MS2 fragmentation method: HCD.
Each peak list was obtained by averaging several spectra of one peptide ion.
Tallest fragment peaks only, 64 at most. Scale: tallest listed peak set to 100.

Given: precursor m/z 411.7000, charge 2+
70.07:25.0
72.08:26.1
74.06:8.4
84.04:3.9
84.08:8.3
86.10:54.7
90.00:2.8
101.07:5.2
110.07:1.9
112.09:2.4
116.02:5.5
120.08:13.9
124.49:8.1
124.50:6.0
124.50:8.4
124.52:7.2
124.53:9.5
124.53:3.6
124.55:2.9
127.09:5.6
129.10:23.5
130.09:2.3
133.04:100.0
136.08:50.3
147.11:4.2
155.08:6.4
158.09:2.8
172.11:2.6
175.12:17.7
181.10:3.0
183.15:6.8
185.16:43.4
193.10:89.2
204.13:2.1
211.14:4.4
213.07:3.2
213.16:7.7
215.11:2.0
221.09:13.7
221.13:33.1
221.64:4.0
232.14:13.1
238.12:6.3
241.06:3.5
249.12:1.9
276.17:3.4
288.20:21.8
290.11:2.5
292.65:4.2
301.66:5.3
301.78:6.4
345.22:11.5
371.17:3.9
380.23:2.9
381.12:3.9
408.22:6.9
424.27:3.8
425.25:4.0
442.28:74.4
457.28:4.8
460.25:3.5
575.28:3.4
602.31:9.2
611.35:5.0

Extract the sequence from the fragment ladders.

The precursor sits at m/z 411.7000 with charge 2+, so the neutral mass is 821.385 Da.

y ladder (C-terminus first), start = water + proton (19.018):
y1 175.12: +156.10 = R
y2 232.14: +57.02 = G
y3 345.22: +113.08 = L/I
y4 442.28: +97.06 = P
y? 602.31: +160.03 = tentatively C + G, order unknown
Remaining mass between the last y ion and MH+: 220.08 = tentatively G + Y, order unknown

b series from the N-terminal end, starting value H+ (1.007):
b2 221.09: +220.08 = tentatively G + Y, order unknown
b? 381.12: +160.03 = tentatively C + G, order unknown

Reading, N- to C-terminus: [220.08][160.03]PLGR (unresolved stretches are given as masses). L is written for L/I.

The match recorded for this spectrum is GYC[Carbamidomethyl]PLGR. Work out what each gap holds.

- GY: calculated 220.085, observed 220.08
- C[Carbamidomethyl]: calculated 160.031, observed 160.03
The whole peptide comes to 821.385 Da, against 821.385 measured.

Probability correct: 99%
Peak assignments: 133.04 immonium C(cam); 193.10 a2; 442.28 y4; 86.10 immonium L/I; 136.08 immonium Y; 70.07 immonium P; 175.12 y1; 221.09 b2; 232.14 y2; 345.22 y3; 602.31 y5; 183.15 int PL-28; 301.66 y5(2+); 211.14 int PL; 221.64 y4(2+); 425.25 y4-17; 381.12 b3; 371.17 int C[Carbamidomethyl]PL; 424.27 y4-18; 158.09 y1-17; 112.09 immonium R-17; 215.11 y2-17